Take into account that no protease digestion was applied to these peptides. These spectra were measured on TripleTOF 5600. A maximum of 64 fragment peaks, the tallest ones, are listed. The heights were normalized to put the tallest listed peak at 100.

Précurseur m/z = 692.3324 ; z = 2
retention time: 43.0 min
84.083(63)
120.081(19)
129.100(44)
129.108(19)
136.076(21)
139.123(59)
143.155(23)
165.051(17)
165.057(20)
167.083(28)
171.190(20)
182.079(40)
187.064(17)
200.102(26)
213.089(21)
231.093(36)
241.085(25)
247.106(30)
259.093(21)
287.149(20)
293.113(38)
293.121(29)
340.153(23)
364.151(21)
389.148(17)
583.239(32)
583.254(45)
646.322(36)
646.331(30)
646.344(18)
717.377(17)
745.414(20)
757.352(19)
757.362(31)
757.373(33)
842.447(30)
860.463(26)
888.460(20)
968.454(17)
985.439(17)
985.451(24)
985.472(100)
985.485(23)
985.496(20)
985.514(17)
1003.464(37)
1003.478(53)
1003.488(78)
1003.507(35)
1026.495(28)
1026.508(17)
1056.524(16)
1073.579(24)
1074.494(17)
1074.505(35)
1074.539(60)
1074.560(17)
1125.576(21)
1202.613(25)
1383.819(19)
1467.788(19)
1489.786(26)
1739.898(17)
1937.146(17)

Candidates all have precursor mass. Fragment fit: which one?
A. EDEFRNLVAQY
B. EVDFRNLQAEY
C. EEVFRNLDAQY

C, sequence EEVFRNLDAQY. Matching the b and y ions to the spectrum gives 3 for A, 1 for B and 7 for C.

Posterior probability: 0.99
Fragment ions: b8-18 985.47 | b8 1003.49 | y1 182.08 | y2-17 293.11 | a2 231.09 | b9 1074.51 | b6-18 757.36 | y8 1026.50 | a7 860.46 | b2-18 241.09 | b3-18 340.15 | b2 259.09 | y3-17 364.15 | y9 1125.58 | immonium Y 136.08 | b7 888.46 | immonium F 120.08 | b9-18 1056.52